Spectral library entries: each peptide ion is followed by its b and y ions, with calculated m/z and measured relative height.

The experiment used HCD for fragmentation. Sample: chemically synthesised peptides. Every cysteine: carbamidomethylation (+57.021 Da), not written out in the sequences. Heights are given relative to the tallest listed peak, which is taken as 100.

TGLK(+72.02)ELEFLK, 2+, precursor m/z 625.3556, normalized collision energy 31
	147.113 | 100 = y1
	159.076 | 9 = b2
	260.197 | 7 = y2
	272.160 | 8 = b3
	301.163 | 2 = b5 2+
	407.265 | 9 = y3
	422.227 | 6 = b7 2+
	472.277 | 5 = b4
	489.779 | 2 = y7 2+
	536.308 | 5 = y4
	601.319 | 1 = b5
	649.392 | 8 = y5
	714.403 | 1 = b6
	778.435 | 22 = y6
	843.446 | 1 = b7
	978.551 | 7 = y7
	990.514 | 6 = b8
	1148.656 | 1 = y9

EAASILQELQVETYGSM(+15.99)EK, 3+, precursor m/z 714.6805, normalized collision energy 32
	147.113 | 37 = y1
	201.087 | 64 = b2
	272.124 | 17 = b3
	276.155 | 8 = y2
	416.181 | 4 = y7 2+
	423.191 | 23 = y3
	472.240 | 13 = b5
	510.223 | 31 = y4
	567.244 | 100 = y5
	585.324 | 19 = b6
	650.808 | 12 = y11 2+
	713.383 | 40 = b7
	730.308 | 59 = y6
	831.355 | 74 = y7
	842.425 | 46 = b8
	955.509 | 19 = b9
	960.398 | 79 = y8
	971.477 | 8 = y17 2+
	1059.466 | 28 = y9
	1083.568 | 11 = b10
	1187.525 | 24 = y10
	1429.651 | 9 = y12

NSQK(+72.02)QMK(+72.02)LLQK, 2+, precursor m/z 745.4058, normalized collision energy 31
	147.113 | 74 = y1
	202.082 | 38 = b2
	275.171 | 72 = y2
	330.141 | 62 = b3
	351.231 | 1 = y5 2+
	388.255 | 70 = y3
	480.781 | 1 = y7 2+
	501.340 | 89 = y4
	530.257 | 43 = b4
	551.782 | 2 = b8 2+
	580.839 | 16 = y8 2+
	644.868 | 3 = y9 2+
	658.315 | 17 = b5
	688.384 | 8 = y10 2+
	701.456 | 82 = y5
	789.356 | 5 = b6
	832.496 | 96 = y6
	960.555 | 100 = y7
	989.472 | 6 = b7
	1102.556 | 7 = b8
	1160.671 | 80 = y8
	1215.640 | 3 = b9
	1288.729 | 10 = y9
	1375.761 | 1 = y10

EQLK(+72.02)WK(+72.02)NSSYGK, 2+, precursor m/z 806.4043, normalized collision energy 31
	147.113 | 21 = y1
	204.134 | 23 = y2
	258.108 | 56 = b2
	328.156 | 2 = y6 2+
	367.198 | 22 = y3
	371.193 | 31 = b3
	428.214 | 1 = y7 2+
	454.230 | 18 = y4
	521.254 | 10 = y8 2+
	541.262 | 11 = y5
	571.309 | 31 = b4
	621.312 | 100 = y9 2+
	655.305 | 37 = y6
	677.854 | 7 = y10 2+
	757.388 | 1 = b5
	855.421 | 58 = y7
	1041.500 | 70 = y8
	1241.616 | 26 = y9
	1354.700 | 8 = y10

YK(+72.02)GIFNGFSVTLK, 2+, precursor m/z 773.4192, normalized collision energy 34
	147.113 | 18 = y1
	260.197 | 12 = y2
	361.245 | 36 = y3
	364.187 | 66 = b2
	421.208 | 100 = b3
	460.313 | 16 = y4
	534.292 | 5 = b4
	547.345 | 26 = y5
	694.413 | 8 = y6
	751.435 | 28 = y7
	865.478 | 31 = y8
	1012.546 | 65 = y9
	1125.630 | 8 = y10
	1182.652 | 98 = y11
	1382.768 | 4 = y12

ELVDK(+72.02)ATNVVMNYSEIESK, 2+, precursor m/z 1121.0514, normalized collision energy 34
	147.113 | 40 = y1
	234.145 | 47 = y2
	243.134 | 100 = b2
	363.187 | 49 = y3
	476.271 | 47 = y4
	605.314 | 18 = y5
	692.346 | 61 = y6
	855.409 | 43 = y7
	943.473 | 24 = b8
	969.452 | 86 = y8
	1042.542 | 28 = b9
	1100.493 | 76 = y9
	1199.561 | 91 = y10
	1412.673 | 29 = y12
	1513.720 | 51 = y13
	1584.757 | 40 = y14

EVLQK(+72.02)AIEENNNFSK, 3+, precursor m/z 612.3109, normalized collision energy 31
	147.113 | 30 = y1
	229.118 | 32 = b2
	234.145 | 46 = y2
	305.153 | 1 = y5 2+
	335.692 | 29 = b5 2+
	342.202 | 12 = b3
	362.175 | 4 = y6 2+
	371.211 | 8 = b6 2+
	381.213 | 27 = y3
	426.696 | 1 = y7 2+
	427.753 | 1 = b7 2+
	470.261 | 19 = b4
	491.217 | 3 = y8 2+
	492.274 | 1 = b8 2+
	495.256 | 25 = y4
	547.759 | 2 = y9 2+
	609.299 | 30 = y5
	613.817 | 1 = b10 2+
	670.377 | 47 = b5
	683.336 | 3 = y11 2+
	723.342 | 58 = y6
	741.414 | 65 = b6
	747.365 | 1 = y12 2+
	801.394 | 4 = b13 2+
	803.907 | 1 = y13 2+
	844.910 | 1 = b14 2+
	852.385 | 69 = y7
	854.498 | 7 = b7
	981.427 | 100 = y8
	983.541 | 2 = b8
	1094.511 | 28 = y9
	1112.583 | 1 = b9
	1165.548 | 12 = y10
	1365.664 | 3 = y11

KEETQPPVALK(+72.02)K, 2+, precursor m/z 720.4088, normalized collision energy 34
	147.113 | 16 = y1
	258.145 | 5 = b2
	347.229 | 27 = y2
	357.177 | 1 = b6 2+
	364.239 | 1 = y6 2+
	387.187 | 6 = b3
	405.703 | 1 = b7 2+
	412.766 | 1 = y7 2+
	455.237 | 1 = b8 2+
	460.313 | 8 = y3
	488.235 | 3 = b4
	490.756 | 1 = b9 2+
	531.350 | 13 = y4
	616.294 | 14 = b5
	630.419 | 2 = y5
	656.361 | 2 = y11 2+
	713.346 | 3 = b6
	727.471 | 11 = y6
	824.524 | 100 = y7
	909.468 | 5 = b8
	952.583 | 2 = y8
	980.505 | 11 = b9
	1053.630 | 8 = y9
	1093.589 | 15 = b10
	1182.673 | 10 = y10
	1293.705 | 6 = b11
	1311.715 | 8 = y11

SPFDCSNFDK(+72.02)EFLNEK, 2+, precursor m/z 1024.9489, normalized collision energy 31
	147.113 | 47 = y1
	185.092 | 84 = b2
	276.155 | 36 = y2
	332.160 | 37 = b3
	390.198 | 100 = y3
	447.187 | 70 = b4
	503.282 | 65 = y4
	621.306 | 6 = y9 2+
	650.351 | 58 = y5
	694.250 | 1 = b6
	700.277 | 1 = b11 2+
	721.844 | 1 = y11 2+
	779.393 | 39 = y6
	979.509 | 23 = y7
	981.433 | 1 = y15 2+
	1094.536 | 52 = y8
	1241.605 | 28 = y9
	1355.648 | 24 = y10
	1442.680 | 27 = y11
	1717.737 | 1 = y13

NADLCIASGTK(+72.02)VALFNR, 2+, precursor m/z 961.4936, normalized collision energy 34
	175.119 | 40 = y1
	186.087 | 60 = b2
	289.162 | 16 = y2
	301.114 | 40 = b3
	414.198 | 16 = b4
	436.230 | 17 = y3
	549.314 | 14 = y4
	620.352 | 23 = y5
	719.420 | 14 = y6
	919.536 | 12 = y7
	1020.584 | 10 = y8
	1077.605 | 39 = y9
	1164.637 | 88 = y10
	1235.674 | 100 = y11
	1348.758 | 39 = y12

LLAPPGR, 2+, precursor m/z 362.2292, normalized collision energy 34
	175.119 | 24 = y1
	213.627 | 24 = y4 2+
	227.175 | 36 = b2
	232.140 | 4 = y2
	249.145 | 1 = y5 2+
	298.213 | 1 = b3
	329.193 | 49 = y3
	426.246 | 73 = y4
	497.283 | 100 = y5
	610.367 | 21 = y6

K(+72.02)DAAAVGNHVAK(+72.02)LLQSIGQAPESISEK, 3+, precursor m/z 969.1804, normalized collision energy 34
	147.113 | 19 = y1
	276.155 | 7 = y2
	316.150 | 33 = b2
	363.187 | 40 = y3
	387.187 | 51 = b3
	395.203 | 6 = y7 2+
	458.225 | 14 = b4
	468.730 | 3 = b9 2+
	476.271 | 11 = y4
	518.265 | 3 = b10 2+
	529.262 | 11 = b5
	553.783 | 5 = b11 2+
	563.304 | 25 = y5
	628.330 | 7 = b6
	653.841 | 37 = b12 2+
	710.383 | 13 = b13 2+
	766.925 | 3 = b14 2+
	789.399 | 100 = y7
	860.436 | 48 = y8
	874.471 | 3 = b16 2+
	936.453 | 9 = b9
	988.495 | 8 = y9
	1035.522 | 15 = b10
	1045.516 | 82 = y10
	1106.559 | 30 = b11
	1158.600 | 20 = y11
	1245.632 | 31 = y12
	1306.675 | 28 = b12
	1373.691 | 6 = y13
	1419.759 | 24 = b13
	1486.775 | 4 = y14
	1532.843 | 13 = b14
	1660.902 | 4 = b15

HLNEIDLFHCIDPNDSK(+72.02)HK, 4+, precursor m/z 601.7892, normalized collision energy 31
	147.113 | 41 = y1
	247.622 | 1 = b4 2+
	251.150 | 98 = b2
	284.172 | 31 = y2
	286.164 | 33 = y4 2+
	304.164 | 9 = b5 2+
	343.677 | 3 = y5 2+
	361.677 | 7 = b6 2+
	365.193 | 11 = b3
	449.225 | 100 = y7 2+
	484.288 | 28 = y3
	494.236 | 79 = b4
	560.283 | 21 = b9 2+
	571.320 | 42 = y4
	607.320 | 22 = b5
	686.347 | 59 = y5
	696.840 | 18 = b11 2+
	722.347 | 43 = b6
	785.359 | 4 = y12 2+
	800.390 | 49 = y6
	835.431 | 27 = b7
	841.901 | 19 = y13 2+
	897.442 | 17 = y7
	982.499 | 27 = b8
	1012.469 | 30 = y8
	1060.989 | 5 = b17 2+
	1119.558 | 1 = b9
	1125.553 | 2 = y9
	1134.042 | 2 = y18 2+

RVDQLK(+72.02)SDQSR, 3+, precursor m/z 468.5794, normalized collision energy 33
	175.119 | 12 = y1
	250.135 | 1 = b4 2+
	256.177 | 3 = b2
	262.151 | 7 = y2
	371.204 | 41 = b3
	390.210 | 35 = y3
	396.696 | 2 = y6 2+
	499.262 | 51 = b4
	505.237 | 18 = y4
	592.269 | 100 = y5
	612.346 | 30 = b5
	792.385 | 33 = y6
	812.462 | 3 = b6
	905.469 | 3 = y7